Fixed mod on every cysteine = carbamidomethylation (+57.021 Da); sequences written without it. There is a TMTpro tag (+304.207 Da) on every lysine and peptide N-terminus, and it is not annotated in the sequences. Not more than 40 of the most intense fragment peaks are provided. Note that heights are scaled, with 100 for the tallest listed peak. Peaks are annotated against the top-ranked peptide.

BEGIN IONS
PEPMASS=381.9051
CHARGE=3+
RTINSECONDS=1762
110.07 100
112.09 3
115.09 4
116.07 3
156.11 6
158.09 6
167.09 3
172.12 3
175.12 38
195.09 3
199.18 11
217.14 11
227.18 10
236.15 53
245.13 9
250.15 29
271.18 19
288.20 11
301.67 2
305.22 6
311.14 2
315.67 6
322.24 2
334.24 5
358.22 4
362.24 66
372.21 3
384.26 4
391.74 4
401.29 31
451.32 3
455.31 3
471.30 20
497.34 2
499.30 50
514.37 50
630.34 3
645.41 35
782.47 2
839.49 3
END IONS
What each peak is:
- immonium H, 110.07
- immonium R-NH3, 112.09
- y1-NH3, 158.09
- y1, 175.12
- int. LI-CO, 199.18
- int. ML-CO, 217.14
- int. LI, 227.18
- int. ML, 245.13
- b2²⁺, 250.15
- y2-NH3, 271.18
- y2, 288.20
- whole tag, 305.22
- b3²⁺, 315.67
- a1, 334.24
- int. MLI, 358.22
- b1, 362.24
- b4²⁺, 372.21
- y3-NH3, 384.26
- y6²⁺, 391.74
- y3, 401.29
- a2, 471.30
- y4-NH3, 497.34
- b2, 499.30
- y4, 514.37
- b3, 630.34
- y5, 645.41
- y6, 782.47
Matches:
1. GHMLIIR: firm, 99%
PTMs: only the fixed ones | Elemental formula: C45[13C]7H91N13[15N]2O11S | Bond coverage: 6 of 6 | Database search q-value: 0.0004 | Protein: GREB1-like protein (GREB1L, Q9C091) | Position in protein: 955-961

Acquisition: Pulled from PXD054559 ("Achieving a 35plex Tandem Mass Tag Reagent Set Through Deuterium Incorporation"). The sample was prepared from Homo sapiens. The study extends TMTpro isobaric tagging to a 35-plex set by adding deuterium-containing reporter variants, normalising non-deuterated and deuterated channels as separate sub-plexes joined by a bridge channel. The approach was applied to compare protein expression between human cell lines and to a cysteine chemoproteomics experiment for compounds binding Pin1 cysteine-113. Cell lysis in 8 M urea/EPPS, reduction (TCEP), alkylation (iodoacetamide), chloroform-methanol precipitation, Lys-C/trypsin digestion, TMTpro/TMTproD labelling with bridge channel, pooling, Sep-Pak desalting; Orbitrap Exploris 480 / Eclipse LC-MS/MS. Recorded for this sample: material: cells. Digest: trypsin. Acquired with HCD fragmentation.